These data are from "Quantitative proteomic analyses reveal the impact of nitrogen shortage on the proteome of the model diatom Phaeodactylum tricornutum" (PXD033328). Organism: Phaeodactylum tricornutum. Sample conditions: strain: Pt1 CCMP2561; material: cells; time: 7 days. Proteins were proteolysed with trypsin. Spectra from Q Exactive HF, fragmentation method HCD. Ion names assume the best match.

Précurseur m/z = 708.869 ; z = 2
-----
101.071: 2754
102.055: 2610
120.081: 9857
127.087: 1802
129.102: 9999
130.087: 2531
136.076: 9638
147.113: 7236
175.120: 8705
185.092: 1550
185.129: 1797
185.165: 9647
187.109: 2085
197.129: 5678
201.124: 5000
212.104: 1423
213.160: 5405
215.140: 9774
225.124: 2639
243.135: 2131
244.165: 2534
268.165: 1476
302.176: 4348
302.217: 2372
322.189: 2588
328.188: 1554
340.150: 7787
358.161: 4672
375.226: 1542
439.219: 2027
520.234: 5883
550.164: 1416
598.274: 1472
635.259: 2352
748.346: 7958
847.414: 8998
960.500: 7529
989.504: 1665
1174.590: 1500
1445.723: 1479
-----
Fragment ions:
| m/z | ion |
|---|---|
| 175.12 | y(1) |
| 520.23 | y(4) |
| 635.26 | y(5) |
| 748.35 | y(6) |
| 847.41 | y(7) |
| 960.50 | y(8) |
| 1174.59 | y(10) |
| 243.14 | b(2) |
| 358.16 | b(3) |
| 225.12 | b(2)-18 |
| 340.15 | b(3)-18 |
| 439.22 | b(4)-18 |
| 102.06 | a(1) |
| 215.14 | a(2) |
| 185.17 | int. VL-28 |
| 213.16 | int. VL |
| 328.19 | int. LDV |
ID: ELDVLVLDETDR
Confidence: 0.90
Chemical formula: C60H101N15O24
Share of listed intensity explained: 53%
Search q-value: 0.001
Protein: ATP-dependent RNA helicase (PTTT1_LOCUS31719, A0A8J9X6I7)
Protein positions: 140-151
Residues whose order the peaks leave open: E1-L2, E9-D11